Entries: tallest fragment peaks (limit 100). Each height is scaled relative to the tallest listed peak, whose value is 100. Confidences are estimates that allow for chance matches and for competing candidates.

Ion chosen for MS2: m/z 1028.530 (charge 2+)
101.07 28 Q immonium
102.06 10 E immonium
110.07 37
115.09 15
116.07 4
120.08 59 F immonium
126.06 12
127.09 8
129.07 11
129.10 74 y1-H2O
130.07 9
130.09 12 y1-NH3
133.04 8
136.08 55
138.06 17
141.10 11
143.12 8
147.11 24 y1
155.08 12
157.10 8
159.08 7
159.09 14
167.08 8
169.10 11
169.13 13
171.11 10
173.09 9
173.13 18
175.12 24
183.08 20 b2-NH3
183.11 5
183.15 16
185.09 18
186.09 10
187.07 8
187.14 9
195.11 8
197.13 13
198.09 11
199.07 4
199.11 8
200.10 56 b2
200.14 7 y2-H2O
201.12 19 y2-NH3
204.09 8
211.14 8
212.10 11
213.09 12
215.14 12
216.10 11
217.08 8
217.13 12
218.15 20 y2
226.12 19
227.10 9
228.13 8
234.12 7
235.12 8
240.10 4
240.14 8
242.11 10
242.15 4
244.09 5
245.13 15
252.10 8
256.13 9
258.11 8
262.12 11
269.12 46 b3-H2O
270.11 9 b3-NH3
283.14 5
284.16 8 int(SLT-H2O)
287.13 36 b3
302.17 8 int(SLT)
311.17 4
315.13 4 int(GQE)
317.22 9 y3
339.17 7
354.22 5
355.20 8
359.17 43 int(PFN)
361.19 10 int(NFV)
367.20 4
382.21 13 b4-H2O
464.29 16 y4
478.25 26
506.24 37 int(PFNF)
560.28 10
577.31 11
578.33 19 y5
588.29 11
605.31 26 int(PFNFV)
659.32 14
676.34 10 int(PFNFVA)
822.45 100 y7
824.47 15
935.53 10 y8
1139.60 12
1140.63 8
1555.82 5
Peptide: AQSLTTGQEGFIPFNFVAK at M+1, 0.85
PTMs: none | Backbone bonds with an ion: 9 of 18

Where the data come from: Source organism: Homo sapiens. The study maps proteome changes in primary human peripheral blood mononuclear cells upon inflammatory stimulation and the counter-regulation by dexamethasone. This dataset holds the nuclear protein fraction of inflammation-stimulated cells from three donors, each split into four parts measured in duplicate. Digestion of the proteins employed trypsin. Fragmentation mode: HCD.